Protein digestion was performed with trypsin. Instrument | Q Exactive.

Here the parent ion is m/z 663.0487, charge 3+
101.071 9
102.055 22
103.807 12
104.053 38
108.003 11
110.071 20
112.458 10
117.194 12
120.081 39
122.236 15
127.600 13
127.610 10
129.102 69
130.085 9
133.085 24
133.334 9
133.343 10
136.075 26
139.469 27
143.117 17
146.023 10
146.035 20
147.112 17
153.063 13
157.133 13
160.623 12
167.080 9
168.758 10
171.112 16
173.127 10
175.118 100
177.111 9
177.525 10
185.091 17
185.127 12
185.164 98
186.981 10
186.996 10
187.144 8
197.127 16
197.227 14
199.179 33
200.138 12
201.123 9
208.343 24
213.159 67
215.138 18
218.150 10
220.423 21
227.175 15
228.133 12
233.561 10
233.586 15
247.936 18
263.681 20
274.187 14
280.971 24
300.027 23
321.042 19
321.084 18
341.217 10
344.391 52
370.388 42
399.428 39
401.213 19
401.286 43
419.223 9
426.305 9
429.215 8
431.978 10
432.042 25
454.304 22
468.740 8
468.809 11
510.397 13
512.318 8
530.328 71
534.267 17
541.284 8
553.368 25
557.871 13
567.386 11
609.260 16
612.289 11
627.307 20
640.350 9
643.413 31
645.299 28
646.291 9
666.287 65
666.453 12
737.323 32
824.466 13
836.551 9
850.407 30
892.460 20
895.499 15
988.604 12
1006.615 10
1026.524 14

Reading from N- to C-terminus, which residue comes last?
Lysine, i.e. K.

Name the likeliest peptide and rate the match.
{"LVLGAVILGSTLLAGCSSNAK": 0.99}

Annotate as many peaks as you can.
y1-H2O = 129.102; y1-NH3 = 130.085; y1 = 147.112; a2 = 185.164; y2-H2O = 200.138; y2-NH3 = 201.123; b2 = 213.159; y2 = 218.150; int GAV = 228.133; int VLGA = 341.217; y4-H2O = 401.213; y4 = 419.223; a5 = 426.305; b5 = 454.304; b6 = 553.368; y6 = 609.260; y7 = 666.287; b7 = 666.453; y8 = 737.323; b9 = 836.551; y9 = 850.407; b11-H2O = 1006.615

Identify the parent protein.
Major outer membrane lipoprotein Lpp (lpp, P69778, Escherichia coli), residues 6 to 26.